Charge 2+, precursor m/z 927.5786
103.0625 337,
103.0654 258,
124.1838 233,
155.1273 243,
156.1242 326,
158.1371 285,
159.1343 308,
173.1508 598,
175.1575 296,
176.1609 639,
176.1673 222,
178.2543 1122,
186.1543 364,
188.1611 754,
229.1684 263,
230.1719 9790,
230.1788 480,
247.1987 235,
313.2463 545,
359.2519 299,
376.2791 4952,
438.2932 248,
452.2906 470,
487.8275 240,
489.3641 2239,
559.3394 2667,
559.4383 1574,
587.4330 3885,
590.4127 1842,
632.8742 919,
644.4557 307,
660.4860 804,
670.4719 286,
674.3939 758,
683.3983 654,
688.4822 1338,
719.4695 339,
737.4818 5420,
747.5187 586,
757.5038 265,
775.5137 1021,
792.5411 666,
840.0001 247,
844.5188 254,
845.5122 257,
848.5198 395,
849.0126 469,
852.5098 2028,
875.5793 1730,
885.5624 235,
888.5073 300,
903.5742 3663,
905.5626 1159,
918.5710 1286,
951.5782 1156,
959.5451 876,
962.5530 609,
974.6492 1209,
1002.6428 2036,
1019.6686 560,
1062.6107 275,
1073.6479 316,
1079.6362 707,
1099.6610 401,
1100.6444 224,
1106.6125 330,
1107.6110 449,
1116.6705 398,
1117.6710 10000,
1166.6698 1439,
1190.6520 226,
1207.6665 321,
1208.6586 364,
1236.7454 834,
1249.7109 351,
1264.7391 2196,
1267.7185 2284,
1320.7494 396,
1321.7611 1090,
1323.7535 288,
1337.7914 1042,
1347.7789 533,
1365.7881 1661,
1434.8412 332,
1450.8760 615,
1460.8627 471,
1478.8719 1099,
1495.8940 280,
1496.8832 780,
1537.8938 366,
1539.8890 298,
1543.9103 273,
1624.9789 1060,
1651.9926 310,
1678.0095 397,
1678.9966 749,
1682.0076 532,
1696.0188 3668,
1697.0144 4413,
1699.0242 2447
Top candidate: [TMT6plex]-K[TMT6plex]TSQVDFTLK[TMT6plex] (confident, 99%)
Chemical formula: C76[13C]12H147N16[15N]3O23
Calculated mass: 1853.1231 Da
Share of listed intensity explained: 69%
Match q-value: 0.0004
Observed mass: 1853.143 Da
Cleavage: one end was not made by the enzyme
Fragment matches: 376.28: y1; 489.36: y2; 590.41: y3; 737.48: y4; 852.51: y5; 951.58: y6; 1079.64: y7; 1166.67: y8; 1267.72: y9; 587.43: b1; 688.48: b2; 775.51: b3; 903.57: b4; 1002.64: b5; 1117.67: b6; 559.34: b6 2+; 1264.74: b7; 632.87: b7 2+; 1365.79: b8; 683.40: b8 2+; 1478.87: b9; 359.25: y1-NH3; 719.47: y4-H2O; 1062.61: y7-NH3; 1249.71: y9-H2O; 670.47: b2-H2O; 757.50: b3-H2O; 885.56: b4-H2O; 1099.66: b6-H2O; 1100.64: b6-NH3; 1347.78: b8-H2O; 674.39: b8-H2O 2+; 1460.86: b9-H2O; 559.44: a1; 660.49: a2; 747.52: a3; 875.58: a4; 974.65: a5; 1236.75: a7; 1337.79: a8; 1450.88: a9; 918.57: parent-H2O 2+; 230.17: intact tag

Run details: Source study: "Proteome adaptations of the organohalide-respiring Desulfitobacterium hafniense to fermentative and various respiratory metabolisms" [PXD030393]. Sample source (organism): Desulfitobacterium hafniense DCB-2. Experimental condition: strain: DCB-2; material: cells; extract: OFF-Gel peptide fraction; fraction: 11. Digestion protease: trypsin. Data were collected with HCD fragmentation on Orbitrap Fusion Lumos.